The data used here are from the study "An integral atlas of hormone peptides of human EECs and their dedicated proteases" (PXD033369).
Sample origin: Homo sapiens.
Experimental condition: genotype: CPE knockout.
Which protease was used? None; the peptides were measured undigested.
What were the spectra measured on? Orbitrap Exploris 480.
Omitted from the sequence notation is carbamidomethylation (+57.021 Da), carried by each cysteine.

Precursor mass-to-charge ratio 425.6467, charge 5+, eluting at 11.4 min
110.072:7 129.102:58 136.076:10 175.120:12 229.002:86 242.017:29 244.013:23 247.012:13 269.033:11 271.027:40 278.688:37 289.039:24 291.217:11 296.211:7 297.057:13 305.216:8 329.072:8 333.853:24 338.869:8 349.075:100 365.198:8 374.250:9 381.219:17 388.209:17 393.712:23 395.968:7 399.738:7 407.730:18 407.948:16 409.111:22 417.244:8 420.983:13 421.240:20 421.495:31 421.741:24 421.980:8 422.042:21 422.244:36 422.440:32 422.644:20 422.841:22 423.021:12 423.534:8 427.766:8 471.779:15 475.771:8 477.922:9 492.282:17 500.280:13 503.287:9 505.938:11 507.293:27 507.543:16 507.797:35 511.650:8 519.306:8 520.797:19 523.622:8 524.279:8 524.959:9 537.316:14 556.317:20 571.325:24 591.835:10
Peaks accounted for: 175.120 is y1 | 278.688 is y4^2 | 407.730 is y6^2 | 471.779 is y7^2 | 507.293 is y8^2 | 571.325 is y10^2 | 381.219 is y10^3 | 505.938 is y14^3 | 305.216 is b5^2 | 427.766 is b8^2 | 492.282 is b9^2 | 520.797 is b10^2 | 556.317 is b11^2 | 591.835 is b12^2 | 523.622 is b15^3 | 296.211 is b5-H2O^2 | 422.042 is prec-H2O^5 | 422.244 is prec-NH3^5 | 422.440 is prec-NH3^5 13C | 422.644 is prec-NH3^5 13C2 | 422.841 is prec-NH3^5 13C3
Best candidate: PKRKVSSAEGAAKEEPKRR
Certainty: very high, 99%
Competing matches: none found
Modified residues: none; Molecular formula: C89H158N32O28; Matched intensity: 32%; Bond coverage: 9 of 18; Neutral mass: 2123.197 Da; Order not shown by the fragments: P1-V5, S6-A8, P16-R18